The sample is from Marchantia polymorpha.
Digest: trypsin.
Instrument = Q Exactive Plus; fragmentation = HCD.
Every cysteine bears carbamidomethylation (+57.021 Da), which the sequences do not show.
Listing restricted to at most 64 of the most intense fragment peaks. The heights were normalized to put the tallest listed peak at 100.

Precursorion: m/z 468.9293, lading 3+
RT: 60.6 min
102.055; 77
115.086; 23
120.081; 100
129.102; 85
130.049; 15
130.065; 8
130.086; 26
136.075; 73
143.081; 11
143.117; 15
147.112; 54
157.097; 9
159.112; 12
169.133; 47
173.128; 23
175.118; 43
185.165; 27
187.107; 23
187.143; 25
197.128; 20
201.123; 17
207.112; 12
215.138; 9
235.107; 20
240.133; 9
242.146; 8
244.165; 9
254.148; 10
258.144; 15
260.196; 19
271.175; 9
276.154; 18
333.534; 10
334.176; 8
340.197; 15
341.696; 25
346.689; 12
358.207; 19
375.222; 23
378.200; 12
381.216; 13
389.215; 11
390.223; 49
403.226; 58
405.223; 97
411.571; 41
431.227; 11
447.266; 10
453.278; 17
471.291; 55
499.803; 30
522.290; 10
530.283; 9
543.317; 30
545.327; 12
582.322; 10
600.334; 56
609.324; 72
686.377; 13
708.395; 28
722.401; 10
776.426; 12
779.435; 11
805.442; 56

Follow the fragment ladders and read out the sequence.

The precursor ion (m/z 468.9293, charge 3+) has a neutral mass of 1403.766 Da.

The y ladder begins at 19.018 (water plus a proton) and is read from the C-terminus:
y1 147.112: +128.094 = K
y2 276.154: +129.042 = E
y3 375.222: +99.068 = V
y4 522.290: +147.068 = F
y5 609.324: +87.034 = S
y6 708.395: +99.071 = V
y7 805.442: +97.047 = P
Remaining mass between the last y ion and MH+: 599.33 = an unassigned stretch

We read the b series from the N-terminus, starting from a proton (1.007):
b 271.175: +270.168 = an unassigned stretch
b 358.207: +87.032 = S
b 471.291: +113.084 = L/I
b 600.334: +129.043 = E

That gives [270.168 Da]SLEPVSFVEK; these steps do not settle the rest. Any L could be I.

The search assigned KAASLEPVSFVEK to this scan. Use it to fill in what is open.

Gap 270.168 -> KAA (270.169)
The whole peptide comes to 1403.766 Da, against 1403.766 measured.

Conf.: almost certain, 99%
Peak labels:
ion	m/z
immonium F	120.081
y1-18	129.102
immonium E	102.055
y5	609.324
y7^2+	403.226
b6	600.334
y7	805.442
b5	471.291
y1	147.112
internal-PV-28	169.133
y6	708.395
y1-17	130.086
internal-VS	187.107
y3	375.222
internal-AA-28	115.086
internal-SL-28	173.128
internal-PV	197.128
internal-SF	235.107
b4	358.207
y2	276.154
internal-SL	201.123
b5-18	453.278
y2-18	258.144
b4-18	340.197
internal-SF-28	207.112
internal-VS-28	159.112
internal-PVSF	431.227
internal-AA	143.081
y4	522.290
b3-17	254.148
b6-18	582.322
b3	271.175
internal-VSF	334.176